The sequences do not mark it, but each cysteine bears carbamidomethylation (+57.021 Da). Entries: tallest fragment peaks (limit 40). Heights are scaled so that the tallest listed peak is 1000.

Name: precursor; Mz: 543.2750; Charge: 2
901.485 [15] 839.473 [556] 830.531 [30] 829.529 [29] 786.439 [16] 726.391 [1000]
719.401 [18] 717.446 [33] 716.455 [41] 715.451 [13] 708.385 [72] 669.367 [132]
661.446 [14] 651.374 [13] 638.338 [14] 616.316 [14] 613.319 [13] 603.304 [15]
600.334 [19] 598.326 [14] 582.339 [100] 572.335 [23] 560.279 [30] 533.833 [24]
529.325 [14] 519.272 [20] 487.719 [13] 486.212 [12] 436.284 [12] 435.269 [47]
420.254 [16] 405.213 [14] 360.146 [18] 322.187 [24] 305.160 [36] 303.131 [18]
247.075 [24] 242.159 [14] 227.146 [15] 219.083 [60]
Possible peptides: {"DMLGSFLFR": "99%"}
Mods: none; Chemical formula: C50H76N12O13S; Error: -1.9 ppm; Backbone bonds with an ion: 6 of 8; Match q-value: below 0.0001; Order not shown by the fragments: D1-M2, F8-R9
Matched peaks:
- y(6), 726.391
- y(7), 839.473
- y(5), 669.367
- y(4), 582.339
- y(6)-H2O, 708.385
- a(2), 219.083
- y(3), 435.269
- y(2)-NH3, 305.160
- y(2), 322.187
- b(2), 247.075
- internal LGSF, 405.213

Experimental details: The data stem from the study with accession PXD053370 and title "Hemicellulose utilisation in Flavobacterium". Sampled organism(s): Flavobacterium sp. F52. Conditions of this sample: strain: DSM2064 (UW101); material: whole cells; medium: minimal A medium with xyloglucan. The peptides result from digestion with trypsin. Source instrument: Orbitrap Fusion.